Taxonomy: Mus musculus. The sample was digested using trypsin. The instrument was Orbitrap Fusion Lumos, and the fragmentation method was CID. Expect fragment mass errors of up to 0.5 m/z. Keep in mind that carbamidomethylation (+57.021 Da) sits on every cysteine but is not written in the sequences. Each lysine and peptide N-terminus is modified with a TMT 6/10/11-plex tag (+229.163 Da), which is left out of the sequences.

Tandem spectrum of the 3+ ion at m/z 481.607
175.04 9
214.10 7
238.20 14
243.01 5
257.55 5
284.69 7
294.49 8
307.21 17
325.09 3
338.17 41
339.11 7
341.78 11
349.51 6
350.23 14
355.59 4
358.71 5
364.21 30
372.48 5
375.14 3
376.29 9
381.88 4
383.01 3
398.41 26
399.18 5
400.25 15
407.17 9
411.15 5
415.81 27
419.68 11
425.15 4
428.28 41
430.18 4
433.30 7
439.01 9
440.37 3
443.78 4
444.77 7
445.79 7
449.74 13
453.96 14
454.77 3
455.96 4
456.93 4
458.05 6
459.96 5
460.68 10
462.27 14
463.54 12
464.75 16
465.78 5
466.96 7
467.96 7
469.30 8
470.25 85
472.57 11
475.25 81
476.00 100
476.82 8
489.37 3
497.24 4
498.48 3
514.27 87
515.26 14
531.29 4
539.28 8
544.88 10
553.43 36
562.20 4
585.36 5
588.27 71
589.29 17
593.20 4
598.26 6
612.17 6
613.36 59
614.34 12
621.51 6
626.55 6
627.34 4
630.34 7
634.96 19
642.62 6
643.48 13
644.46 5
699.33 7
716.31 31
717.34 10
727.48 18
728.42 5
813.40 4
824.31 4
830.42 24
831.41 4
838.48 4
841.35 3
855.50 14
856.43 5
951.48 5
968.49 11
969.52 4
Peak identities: 175.04 y1 +R; 338.17 y2 +Y; 475.25 y3 +H; 238.20 y3^2+; 588.27 y4 +L; 716.31 y5 +Q; 358.71 y5^2+; 830.42 y6 +N; 415.81 y6^2+; 400.25 b2 +GI; 514.27 b3 +N; 613.36 b4 +V; 727.48 b5 +N; 364.21 b5^2+; 855.50 b6 +Q; 428.28 b6^2+; 968.49 b7 +L; 553.43 b8^2+ +H; 634.96 b9^2+ +Y; 497.24 b3-NH3; 515.26 b3 iso1; 589.29 y4 iso1; 614.34 b4 iso1; 717.34 y5 iso1; 728.42 b5 iso1; 831.41 y6 iso1; 856.43 b6 iso1; 969.52 b7 iso1
Call: GINVNQLHYR
P(correct): 0.99
Competing matches: none
Calculated mass: 1441.7993 Da
Share of listed intensity explained: 51%
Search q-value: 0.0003
Protein: Inositol polyphosphate 5-phosphatase OCRL (Ocrl, Q6NVF0)
Residues the ladder does not order: G1-I2